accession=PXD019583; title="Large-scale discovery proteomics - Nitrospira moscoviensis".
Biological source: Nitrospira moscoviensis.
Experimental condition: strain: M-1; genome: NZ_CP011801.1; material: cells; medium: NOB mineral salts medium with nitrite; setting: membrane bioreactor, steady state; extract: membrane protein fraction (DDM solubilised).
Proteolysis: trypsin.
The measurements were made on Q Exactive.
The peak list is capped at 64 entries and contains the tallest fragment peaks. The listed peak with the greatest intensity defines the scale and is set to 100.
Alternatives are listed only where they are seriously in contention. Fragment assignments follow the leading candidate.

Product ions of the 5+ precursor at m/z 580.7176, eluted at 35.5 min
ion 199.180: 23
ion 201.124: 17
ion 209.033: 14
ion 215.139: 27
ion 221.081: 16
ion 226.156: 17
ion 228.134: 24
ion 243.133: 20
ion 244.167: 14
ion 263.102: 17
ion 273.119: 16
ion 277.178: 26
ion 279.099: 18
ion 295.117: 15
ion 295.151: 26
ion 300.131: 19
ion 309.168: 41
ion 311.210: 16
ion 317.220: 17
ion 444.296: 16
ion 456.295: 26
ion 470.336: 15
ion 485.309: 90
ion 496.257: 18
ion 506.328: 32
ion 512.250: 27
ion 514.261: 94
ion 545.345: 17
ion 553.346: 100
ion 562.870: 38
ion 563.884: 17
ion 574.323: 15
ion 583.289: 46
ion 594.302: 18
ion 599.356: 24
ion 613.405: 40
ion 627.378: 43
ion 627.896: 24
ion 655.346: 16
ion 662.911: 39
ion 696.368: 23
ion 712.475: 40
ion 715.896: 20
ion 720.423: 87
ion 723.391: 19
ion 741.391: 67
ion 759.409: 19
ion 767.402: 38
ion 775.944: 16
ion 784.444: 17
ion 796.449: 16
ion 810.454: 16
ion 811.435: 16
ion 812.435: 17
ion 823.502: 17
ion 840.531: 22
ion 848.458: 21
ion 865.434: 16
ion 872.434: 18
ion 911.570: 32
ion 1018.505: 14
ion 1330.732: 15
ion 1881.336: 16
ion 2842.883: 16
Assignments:
273.12 → int(SGQ)
300.13 → b_2
317.22 → y_3
485.31 → y_5
496.26 → b_4-H2O
514.26 → b_4
613.41 → y_6
712.48 → y_7
723.39 → y_14²⁺
741.39 → b_6
823.50 → y_8-NH3
840.53 → y_8
872.43 → b_7
911.57 → y_9
Match: [Formyl]-DRLTINMVDRVLFDSGQAQVKPAGLK (0.40)
Precursor neutral mass: 2898.552 Da